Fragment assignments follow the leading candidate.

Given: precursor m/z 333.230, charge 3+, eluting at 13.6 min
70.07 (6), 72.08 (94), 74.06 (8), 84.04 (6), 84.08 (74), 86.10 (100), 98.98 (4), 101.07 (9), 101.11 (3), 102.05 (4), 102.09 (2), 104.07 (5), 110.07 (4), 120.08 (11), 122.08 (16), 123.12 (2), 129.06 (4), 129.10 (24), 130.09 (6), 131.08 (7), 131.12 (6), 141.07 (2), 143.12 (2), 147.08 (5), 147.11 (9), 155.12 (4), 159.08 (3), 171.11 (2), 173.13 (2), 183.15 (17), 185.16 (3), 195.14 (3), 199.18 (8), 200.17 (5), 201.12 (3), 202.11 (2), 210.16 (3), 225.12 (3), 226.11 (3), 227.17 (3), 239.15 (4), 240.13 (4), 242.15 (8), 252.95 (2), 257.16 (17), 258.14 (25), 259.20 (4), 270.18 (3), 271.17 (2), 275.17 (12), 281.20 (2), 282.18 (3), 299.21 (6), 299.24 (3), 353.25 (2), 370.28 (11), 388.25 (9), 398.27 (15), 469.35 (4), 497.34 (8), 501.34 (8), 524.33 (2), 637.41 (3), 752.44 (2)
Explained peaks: y1+ (147.11), y1++ (74.06), y2+ (275.17), y3+ (388.25), y4+ (501.34), b3+ (299.21), b4+ (398.27), b5+ (497.34), y1-H2O+ (129.10), y1-NH3+ (130.09), y2-H2O+ (257.16), y2-NH3+ (258.14), b2-H2O+ (210.16), b3-H2O+ (281.20), b3-NH3+ (282.18), b7-H2O++ (353.25), a1+ (101.11), a2+ (200.17), a4+ (370.28), a5+ (469.35), internal VA-CO (143.12), internal VA (171.11), internal LI-CO (199.18), internal LI (227.17), internal IQ (242.15), internal VAV (270.18), immonium V (72.08), immonium Q-NH3 (84.04), immonium K-NH3 (84.08), immonium L/I (86.10), immonium Q (101.07)
Proposed sequence: KVAVVLIQK (0.99)
Modifications: none
Chemical formula: C47H88N12O11
Share of listed intensity explained: 77%
Species: Homo sapiens

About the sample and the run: The sample comes from Homo sapiens. Sample conditions: material: kidney tumour tissue; clinical group: renal cell carcinoma; extract: HLA class I immunopeptides (W6/32 immunoprecipitation); fraction: 1. Digestion enzyme: none used. Which instrument? Q Exactive HF.